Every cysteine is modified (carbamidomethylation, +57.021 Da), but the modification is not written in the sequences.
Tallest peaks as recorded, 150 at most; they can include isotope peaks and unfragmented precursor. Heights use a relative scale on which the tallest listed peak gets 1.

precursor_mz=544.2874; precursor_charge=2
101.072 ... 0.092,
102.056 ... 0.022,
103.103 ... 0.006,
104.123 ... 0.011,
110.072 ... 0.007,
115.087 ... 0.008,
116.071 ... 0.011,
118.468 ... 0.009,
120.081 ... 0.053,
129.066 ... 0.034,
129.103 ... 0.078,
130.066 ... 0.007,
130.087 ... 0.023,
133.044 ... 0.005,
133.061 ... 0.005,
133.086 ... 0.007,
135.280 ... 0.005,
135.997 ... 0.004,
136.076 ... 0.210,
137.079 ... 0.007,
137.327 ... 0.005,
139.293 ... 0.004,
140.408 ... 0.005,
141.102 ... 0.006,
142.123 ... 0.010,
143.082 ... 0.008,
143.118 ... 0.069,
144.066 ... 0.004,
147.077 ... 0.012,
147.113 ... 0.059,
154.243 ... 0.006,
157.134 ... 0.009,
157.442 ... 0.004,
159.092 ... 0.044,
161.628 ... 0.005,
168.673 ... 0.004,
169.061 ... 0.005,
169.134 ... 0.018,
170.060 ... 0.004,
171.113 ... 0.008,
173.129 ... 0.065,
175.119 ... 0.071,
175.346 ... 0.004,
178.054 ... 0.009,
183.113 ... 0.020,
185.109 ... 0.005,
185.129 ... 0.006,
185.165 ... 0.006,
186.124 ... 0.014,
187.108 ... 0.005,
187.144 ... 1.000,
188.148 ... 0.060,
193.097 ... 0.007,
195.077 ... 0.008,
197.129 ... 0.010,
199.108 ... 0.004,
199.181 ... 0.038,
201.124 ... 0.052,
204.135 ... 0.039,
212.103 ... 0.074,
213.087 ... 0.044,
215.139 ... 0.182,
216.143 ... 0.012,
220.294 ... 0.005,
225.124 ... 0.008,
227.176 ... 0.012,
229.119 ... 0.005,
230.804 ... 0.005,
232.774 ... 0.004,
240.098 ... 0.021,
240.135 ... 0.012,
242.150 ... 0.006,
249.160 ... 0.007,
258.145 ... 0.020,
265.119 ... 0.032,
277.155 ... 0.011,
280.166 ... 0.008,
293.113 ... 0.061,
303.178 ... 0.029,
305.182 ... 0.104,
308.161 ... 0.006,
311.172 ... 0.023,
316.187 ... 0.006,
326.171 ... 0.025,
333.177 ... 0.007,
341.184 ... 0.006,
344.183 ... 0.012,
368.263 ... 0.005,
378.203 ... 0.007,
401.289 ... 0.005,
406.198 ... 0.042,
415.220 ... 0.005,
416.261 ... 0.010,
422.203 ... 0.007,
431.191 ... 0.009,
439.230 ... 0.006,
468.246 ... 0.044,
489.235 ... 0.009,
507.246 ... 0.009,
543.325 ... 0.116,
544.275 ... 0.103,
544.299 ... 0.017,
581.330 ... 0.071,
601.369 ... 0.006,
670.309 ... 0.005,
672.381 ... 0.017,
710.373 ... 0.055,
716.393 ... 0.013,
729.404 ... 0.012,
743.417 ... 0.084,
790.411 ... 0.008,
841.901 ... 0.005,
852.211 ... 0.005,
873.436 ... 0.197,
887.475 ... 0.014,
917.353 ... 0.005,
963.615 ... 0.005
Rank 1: TLYELYTGK - 99%
Modifications: none | Elemental formula: C51H78N10O16 | Precursor mass error: +0.5 ppm | Share of listed intensity explained: 60% | Bonds covered: 7 of 8 | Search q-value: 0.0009 | Order not fixed by the main ion series: T1-L2
Peak annotations:
147.113	y1 +K
204.135	y2 +G
305.182	y3 +T
468.246	y4 +Y
581.330	y5 +L
710.373	y6 +E
873.436	y7 +Y
215.139	b2 +TL
378.203	b3 +Y
507.246	b4 +E
129.103	y1-H2O
130.087	y1-NH3
186.124	y2-H2O
187.108	y2-NH3
197.129	b2-H2O
489.235	b4-H2O
187.144	a2
249.160	int. LY-CO
265.119	int. YT
277.155	int. LY
293.113	int. YE
406.198	int. LYE
102.056	immonium E
136.076	immonium Y
137.079	immonium Y 13C
188.148	a2 13C
216.143	b2 13C

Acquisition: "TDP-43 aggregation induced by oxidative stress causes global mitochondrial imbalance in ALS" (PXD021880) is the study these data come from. Material from Mus musculus was analysed. For digestion, trypsin was used. The mass spectrometer was Q Exactive HF. Peaks come from MaxQuant's processed lists, in which most multiply charged fragments are given as 1+.